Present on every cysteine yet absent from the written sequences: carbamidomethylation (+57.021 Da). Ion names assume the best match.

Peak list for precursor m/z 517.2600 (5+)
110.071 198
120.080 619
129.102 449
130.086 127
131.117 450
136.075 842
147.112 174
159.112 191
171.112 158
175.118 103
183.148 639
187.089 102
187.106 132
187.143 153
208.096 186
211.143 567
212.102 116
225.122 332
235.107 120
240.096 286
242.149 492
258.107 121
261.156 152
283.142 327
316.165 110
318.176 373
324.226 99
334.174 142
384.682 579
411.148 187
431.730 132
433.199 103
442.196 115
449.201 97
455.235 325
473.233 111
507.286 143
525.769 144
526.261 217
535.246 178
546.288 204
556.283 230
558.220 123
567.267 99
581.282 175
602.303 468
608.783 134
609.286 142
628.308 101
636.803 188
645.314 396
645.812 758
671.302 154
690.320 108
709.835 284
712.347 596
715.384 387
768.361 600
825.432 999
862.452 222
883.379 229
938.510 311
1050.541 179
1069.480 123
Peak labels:
- 147.112: y1
- 261.156: y2
- 318.176: y3
- 455.235: y4
- 602.303: y5
- 715.384: y6
- 862.452: y7
- 431.730: y7++
- 1050.541: y9
- 525.769: y9++
- 129.102: y1-H2O
- 130.086: y1-NH3
- 581.282: y10-H2O++
- 645.314: y11-H2O++
- 645.812: y11-NH3++
- 709.835: y12-NH3++
- 110.071: immonium H
- 120.080: immonium F
Peptide matches:
1. Q[Deamidated]SPSLFGSTKLQQESTFLFHGNK [40%]
2. QSPSLFGSTKLQ[Deamidated]QESTFLFHGNK [25%]
3. QSPSLFGSTKLQQ[Deamidated]ESTFLFHGNK [25%]
The peaks do not settle the modification site.
Species: Homo sapiens | Neutral mass: 2581.264 Da

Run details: This sample is of Homo sapiens origin. Ions fragmented via HCD.